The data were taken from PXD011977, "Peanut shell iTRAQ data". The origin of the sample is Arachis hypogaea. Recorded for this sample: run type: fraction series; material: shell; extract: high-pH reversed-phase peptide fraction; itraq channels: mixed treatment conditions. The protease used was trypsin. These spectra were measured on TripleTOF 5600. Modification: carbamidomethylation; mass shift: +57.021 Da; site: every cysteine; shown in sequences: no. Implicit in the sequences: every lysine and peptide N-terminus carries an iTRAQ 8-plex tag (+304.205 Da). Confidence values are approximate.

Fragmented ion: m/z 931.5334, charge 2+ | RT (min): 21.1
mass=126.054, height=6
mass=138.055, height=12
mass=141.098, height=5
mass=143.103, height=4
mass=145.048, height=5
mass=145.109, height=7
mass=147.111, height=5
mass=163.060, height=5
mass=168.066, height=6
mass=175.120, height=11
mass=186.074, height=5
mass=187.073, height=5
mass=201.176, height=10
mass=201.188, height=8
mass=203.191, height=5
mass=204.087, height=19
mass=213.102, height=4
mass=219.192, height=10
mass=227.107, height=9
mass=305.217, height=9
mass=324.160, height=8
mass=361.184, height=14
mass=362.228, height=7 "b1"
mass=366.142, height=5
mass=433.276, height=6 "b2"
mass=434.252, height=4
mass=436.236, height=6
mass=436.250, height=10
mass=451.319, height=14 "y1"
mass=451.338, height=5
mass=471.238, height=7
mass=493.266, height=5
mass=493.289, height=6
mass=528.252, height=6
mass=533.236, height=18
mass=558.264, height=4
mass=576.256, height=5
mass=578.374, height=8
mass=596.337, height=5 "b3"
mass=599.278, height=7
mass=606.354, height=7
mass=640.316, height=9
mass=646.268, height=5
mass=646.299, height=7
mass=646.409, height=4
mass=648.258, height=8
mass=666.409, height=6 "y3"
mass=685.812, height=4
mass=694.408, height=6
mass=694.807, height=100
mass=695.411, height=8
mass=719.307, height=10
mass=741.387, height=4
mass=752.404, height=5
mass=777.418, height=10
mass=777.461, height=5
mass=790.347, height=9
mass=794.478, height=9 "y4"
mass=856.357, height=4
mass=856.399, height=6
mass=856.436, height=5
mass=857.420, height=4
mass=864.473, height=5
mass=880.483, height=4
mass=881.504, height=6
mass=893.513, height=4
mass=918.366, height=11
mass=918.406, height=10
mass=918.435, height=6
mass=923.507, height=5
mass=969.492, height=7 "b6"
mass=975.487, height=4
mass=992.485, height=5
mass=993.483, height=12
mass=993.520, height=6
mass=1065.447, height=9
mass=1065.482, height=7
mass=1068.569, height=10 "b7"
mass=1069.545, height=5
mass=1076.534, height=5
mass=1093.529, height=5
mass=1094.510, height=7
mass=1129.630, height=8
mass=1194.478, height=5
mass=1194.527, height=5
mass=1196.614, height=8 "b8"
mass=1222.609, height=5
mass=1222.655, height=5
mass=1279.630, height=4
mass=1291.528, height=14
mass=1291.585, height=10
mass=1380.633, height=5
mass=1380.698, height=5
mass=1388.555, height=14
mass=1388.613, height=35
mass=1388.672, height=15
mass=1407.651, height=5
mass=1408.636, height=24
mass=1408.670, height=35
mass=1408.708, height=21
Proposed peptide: GAYMELVQSQK [0.90]
Modified residues: only the fixed ones
Molecular formula: C68[13C]14H136N20[15N]2O24S
Theoretical neutral mass: 1861.0229 Da
Error: +15.8 ppm
Matched intensity: 8%
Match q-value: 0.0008
Order not shown by the fragments: M4-L6, S9-Q10